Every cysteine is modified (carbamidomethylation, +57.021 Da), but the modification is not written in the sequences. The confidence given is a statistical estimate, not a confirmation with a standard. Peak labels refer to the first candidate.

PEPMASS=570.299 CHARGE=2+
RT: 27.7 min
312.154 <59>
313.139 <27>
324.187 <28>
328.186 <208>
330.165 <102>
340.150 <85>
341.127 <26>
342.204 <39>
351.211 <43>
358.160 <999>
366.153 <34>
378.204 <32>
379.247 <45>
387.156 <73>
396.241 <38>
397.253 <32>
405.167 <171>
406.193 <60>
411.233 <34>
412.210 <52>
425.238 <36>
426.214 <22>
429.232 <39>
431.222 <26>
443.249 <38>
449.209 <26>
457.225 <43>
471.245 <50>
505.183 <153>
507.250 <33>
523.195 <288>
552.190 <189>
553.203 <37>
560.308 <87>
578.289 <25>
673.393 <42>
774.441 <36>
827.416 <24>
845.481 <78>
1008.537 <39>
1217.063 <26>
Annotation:
397.25: y3
560.31: y4
673.39: y5
774.44: y6
845.48: y7
1008.54: y8
366.15: b3
379.25: y3-H2O
Potential peptides:
#1 MYATIYELK[Label:13C(6)15N(2)], 0.90
Modifications: a heavy SILAC label on K9; Calculated monoisotopic mass: 1138.5824 Da; Bonds covered: 6 of 8; Source protein: Neutrophil gelatinase-associated lipocalin (LCN2, P80188); Position in protein: 71-79; Organism: Homo sapiens

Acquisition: The sample comes from Homo sapiens. A prospective birth cohort of infants with or without later atopic dermatitis was sampled with skin tape strips at week 1 and months 3, 6 and 18 to find early skin signatures that predict disease onset by 18 months. Antimicrobial peptides and other skin proteins were quantified by targeted LC-MS with heavy isotope-labelled standards. Conditions of this sample: material: skin tape strip (antecubital fossa); time: month 3. Proteins were proteolysed with trypsin. Instrument: Orbitrap Eclipse (fragmentation by HCD).